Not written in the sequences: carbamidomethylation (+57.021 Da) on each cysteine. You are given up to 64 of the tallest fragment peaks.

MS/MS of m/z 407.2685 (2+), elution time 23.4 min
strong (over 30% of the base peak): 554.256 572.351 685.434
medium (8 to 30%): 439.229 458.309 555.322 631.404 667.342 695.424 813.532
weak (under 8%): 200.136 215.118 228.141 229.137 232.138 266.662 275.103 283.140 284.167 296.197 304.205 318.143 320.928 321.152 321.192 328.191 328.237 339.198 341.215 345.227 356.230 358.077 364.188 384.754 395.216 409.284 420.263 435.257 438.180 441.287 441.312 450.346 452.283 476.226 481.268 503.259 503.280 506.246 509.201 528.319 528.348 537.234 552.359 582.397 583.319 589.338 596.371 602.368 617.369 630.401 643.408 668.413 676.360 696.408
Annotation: 232.138 = y2 +GR, 345.227 = y3 +L, 458.309 = y4 +L, 572.351 = y5 +N, 685.434 = y6 +I, 356.230 = b3 +KIN, 582.397 = b5 +LL, 215.118 = y2-17, 441.287 = y4-17, 555.322 = y5-17, 668.413 = y6-17, 339.198 = b3-17, 452.283 = b4-17, 328.237 = a3, 813.532 = parent, 341.215 = internal INL
Peptide matches:
1. KINLLGR: confident, 99%
Calculated monoisotopic mass: 812.5232 Da
Mass error: -1.0 ppm
Matched intensity: 52%
Backbone bonds with an ion: 5 of 6
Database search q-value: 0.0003
From protein: TonB-dependent receptor (CCNA_01203, A0A0H3C6R8)
Protein's organism: Caulobacter vibrioides
Neutral mass: 812.522 Da

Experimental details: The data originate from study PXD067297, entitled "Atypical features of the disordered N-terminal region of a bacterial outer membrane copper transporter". The biological source of the sample is Caulobacter vibrioides NA1000. Sample conditions: strain: NA1000; medium: PYE. The digesting enzyme was trypsin. Which instrument? timsTOF Pro.